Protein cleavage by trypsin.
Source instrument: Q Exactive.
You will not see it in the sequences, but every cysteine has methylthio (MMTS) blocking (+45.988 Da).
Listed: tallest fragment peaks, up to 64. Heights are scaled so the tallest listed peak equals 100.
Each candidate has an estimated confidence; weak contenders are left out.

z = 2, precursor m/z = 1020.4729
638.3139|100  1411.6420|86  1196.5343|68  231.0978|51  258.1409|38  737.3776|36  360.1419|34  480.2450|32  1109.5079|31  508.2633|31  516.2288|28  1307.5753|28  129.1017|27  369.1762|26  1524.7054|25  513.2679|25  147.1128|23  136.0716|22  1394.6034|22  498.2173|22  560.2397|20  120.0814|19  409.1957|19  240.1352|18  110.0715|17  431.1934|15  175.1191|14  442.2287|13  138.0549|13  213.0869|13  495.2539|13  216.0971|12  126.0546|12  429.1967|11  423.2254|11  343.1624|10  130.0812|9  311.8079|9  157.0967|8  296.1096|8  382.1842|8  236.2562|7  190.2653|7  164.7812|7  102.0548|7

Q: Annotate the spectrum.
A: y1 +K at 147.11, y3 +FE at 423.23, y4 +G at 480.25, y6 +GT at 638.31, y7 +V at 737.38, y10 +ENE at 1109.51, y11 +S at 1196.53, y13 +SQ at 1411.64, y14 +L at 1524.71, b2 +GV at 157.10, b3 +T at 258.14, b5 +EE at 516.23, y12-NH3 at 1307.58, y13-NH3 at 1394.60, b3-H2O at 240.14, b4-H2O at 369.18, b5-H2O at 498.22, a2 at 129.10, int. TE-H2O at 213.09, int. SQ at 216.10, int. TE at 231.10, int. NEV at 343.16, int. TEE at 360.14, imm. E at 102.05, imm. F at 120.08

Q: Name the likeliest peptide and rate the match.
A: GVTEELSQSENEVGTGFEK
Reliability: very high, 99%

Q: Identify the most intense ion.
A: Ion y6 is the peak at m/z 638.3139: the last 6 residues (GTGFEK), charge 1+.

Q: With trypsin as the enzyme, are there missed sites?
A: Zero missed sites.